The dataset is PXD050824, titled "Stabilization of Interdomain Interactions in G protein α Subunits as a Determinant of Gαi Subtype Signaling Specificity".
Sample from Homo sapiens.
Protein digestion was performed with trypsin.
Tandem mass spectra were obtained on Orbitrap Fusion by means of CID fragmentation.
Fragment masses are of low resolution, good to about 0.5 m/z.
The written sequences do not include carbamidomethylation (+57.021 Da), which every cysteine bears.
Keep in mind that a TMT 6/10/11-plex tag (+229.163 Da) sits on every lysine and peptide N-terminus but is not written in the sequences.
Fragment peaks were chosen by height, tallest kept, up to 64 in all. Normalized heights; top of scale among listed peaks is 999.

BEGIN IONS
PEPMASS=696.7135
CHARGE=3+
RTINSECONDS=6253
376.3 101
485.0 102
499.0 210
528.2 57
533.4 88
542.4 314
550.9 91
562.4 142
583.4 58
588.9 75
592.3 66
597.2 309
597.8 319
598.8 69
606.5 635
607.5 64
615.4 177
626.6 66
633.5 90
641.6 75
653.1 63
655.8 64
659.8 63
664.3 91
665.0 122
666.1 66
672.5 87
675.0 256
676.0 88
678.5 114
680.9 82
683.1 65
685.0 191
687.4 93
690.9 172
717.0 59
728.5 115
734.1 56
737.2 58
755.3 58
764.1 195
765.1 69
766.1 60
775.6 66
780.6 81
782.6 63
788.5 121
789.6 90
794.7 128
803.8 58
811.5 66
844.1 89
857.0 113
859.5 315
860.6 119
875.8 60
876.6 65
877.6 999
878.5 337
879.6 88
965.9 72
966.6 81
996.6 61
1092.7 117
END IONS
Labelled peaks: 376.3: y1 +K | 562.4: y2 +W | 633.5: y3 +A | 780.6: y4 +F | 877.6: y5 +P | 1092.7: y7 +SQ | 788.5: b6 | 859.5: b7 +A | 996.6: b8 +H | 499.0: b8++ | 542.4: b9++ +S | 606.5: b10++ +Q | 728.5: b12++ +PF | 764.1: b13++ +A | 533.4: b9-H2O++ | 615.4: y8++ or y3-H2O | 690.9: parent-H2O+++ | 860.6: b7 iso1 | 878.5: y5 iso1
ID: EISSAAAHSQPFAWK [99%]
Mods: only the fixed ones; Formula: C90[13C]8H148N22[15N]2O26; Calculated monoisotopic mass: 2087.1206 Da; Mass error: -0.9 ppm; Protein match: Gem-associated protein 4 (GEMIN4, P57678); Organism: Homo sapiens; Observed mass: 2087.119 Da